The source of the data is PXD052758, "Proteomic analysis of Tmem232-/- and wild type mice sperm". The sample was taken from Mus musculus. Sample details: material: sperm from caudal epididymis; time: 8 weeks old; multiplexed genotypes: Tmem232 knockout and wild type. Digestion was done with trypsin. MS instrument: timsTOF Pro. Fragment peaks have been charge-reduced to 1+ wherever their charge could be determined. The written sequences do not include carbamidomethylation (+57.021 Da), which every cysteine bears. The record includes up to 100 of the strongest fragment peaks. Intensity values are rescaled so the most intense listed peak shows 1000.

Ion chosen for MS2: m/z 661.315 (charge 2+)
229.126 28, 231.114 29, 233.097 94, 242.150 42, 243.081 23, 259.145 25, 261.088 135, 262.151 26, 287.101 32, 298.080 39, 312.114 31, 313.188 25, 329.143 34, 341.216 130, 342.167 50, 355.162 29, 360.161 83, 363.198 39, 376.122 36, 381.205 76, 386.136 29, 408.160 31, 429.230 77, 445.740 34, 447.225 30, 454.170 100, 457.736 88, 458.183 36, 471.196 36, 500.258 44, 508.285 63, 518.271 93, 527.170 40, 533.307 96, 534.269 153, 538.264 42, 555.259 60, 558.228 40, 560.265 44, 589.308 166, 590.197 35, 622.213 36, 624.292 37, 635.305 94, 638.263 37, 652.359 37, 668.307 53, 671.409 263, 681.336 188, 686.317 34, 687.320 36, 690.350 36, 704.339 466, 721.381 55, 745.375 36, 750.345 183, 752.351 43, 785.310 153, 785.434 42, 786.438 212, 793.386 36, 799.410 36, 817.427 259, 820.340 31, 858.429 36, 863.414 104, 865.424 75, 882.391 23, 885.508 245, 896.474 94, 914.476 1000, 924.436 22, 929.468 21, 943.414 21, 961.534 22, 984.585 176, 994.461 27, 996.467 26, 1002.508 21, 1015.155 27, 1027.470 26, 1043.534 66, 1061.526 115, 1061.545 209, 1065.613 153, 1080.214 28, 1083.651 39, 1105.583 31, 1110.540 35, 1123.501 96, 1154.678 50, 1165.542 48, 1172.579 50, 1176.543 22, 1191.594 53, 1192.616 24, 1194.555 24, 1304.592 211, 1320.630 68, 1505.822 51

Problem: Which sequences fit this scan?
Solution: MEFPLN[+0.9840]AHFSK
Probability correct: 99%

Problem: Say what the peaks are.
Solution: 914.48 is y8, 704.34 is y6, 817.43 is y7, 1061.55 is y9, 681.34 is internal PLN[+0.9840]AHF, 589.31 is y5, 534.27 is internal PLN[+0.9840]AH, 261.09 is b2, 233.10 is a2, 896.47 is y8-H2O, 518.27 is y4, 457.74 is y8++, 1043.53 is y9-H2O, 1172.58 is y10-H2O, 500.26 is y4-H2O, 363.20 is y3-H2O, 799.41 is y7-H2O, 687.32 is y6-NH3, 686.32 is y6-H2O, 408.16 is b3, 243.08 is b2-H2O